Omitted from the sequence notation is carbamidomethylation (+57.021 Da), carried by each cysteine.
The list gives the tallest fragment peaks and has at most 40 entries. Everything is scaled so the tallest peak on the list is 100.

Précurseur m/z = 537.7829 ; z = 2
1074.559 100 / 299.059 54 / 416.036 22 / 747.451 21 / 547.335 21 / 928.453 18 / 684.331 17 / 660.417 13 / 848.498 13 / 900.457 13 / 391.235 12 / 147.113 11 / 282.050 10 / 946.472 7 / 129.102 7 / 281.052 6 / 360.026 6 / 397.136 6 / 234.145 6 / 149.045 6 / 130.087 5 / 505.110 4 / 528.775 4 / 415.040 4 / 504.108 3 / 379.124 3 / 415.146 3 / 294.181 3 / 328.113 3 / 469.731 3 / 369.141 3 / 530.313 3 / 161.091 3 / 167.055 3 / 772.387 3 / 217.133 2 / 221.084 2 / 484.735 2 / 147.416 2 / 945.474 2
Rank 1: [Gln->pyro-Glu]-QDTSIRPFK, confident
Modifications: cyclisation to pyroglutamate on the N-terminus; Elemental formula: C48H75N13O15; Calculated mass: 1073.5506 Da; Mass error: +0.6 ppm; Share of listed intensity explained: 64%; Backbone bonds with an ion: 7 of 8; Observed mass: 1073.551 Da; Residues whose order the peaks leave open: Q1-D2
Marked peaks:
1074.559 100 (p) / 299.059 54 (?) / 416.036 22 (?) / 747.451 21 (y6) / 547.335 21 (y4) / 928.453 18 (b8) / 684.331 17 (b6) / 660.417 13 (y5) / 848.498 13 (y7) / 900.457 13 (a8) / 391.235 12 (y3) / 147.113 11 (y1) / 282.050 10 (?) / 946.472 7 (?) / 129.102 7 (y1-H2O) / 281.052 6 (?) / 360.026 6 (?) / 397.136 6 (b4-H2O) / 234.145 6 (?) / 149.045 6 (?) / 130.087 5 (y1-NH3) / 505.110 4 (?) / 528.775 4 (p-H2O^2) / 415.040 4 (?) / 504.108 3 (?) / 379.124 3 (?) / 415.146 3 (b4) / 294.181 3 (y2) / 328.113 3 (b3) / 469.731 3 (?) / 369.141 3 (?) / 530.313 3 (y4-NH3) / 161.091 3 (?) / 167.055 3 (?) / 772.387 3 (?) / 217.133 2 (?) / 221.084 2 (?) / 484.735 2 (?) / 147.416 2 (?) / 945.474 2 (?)

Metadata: Species listed for the study: Spodoptera frugiperda and Trichoplusia ni. Experimental condition: strain: High Five; material: cells; extract: tryptic peptides, high pH reversed-phase prefractionated; method: MaxQuant Andromeda peak list, HCD FTMS. The proteins were cleaved with trypsin. Peaks come from MaxQuant's processed lists, in which most multiply charged fragments are given as 1+.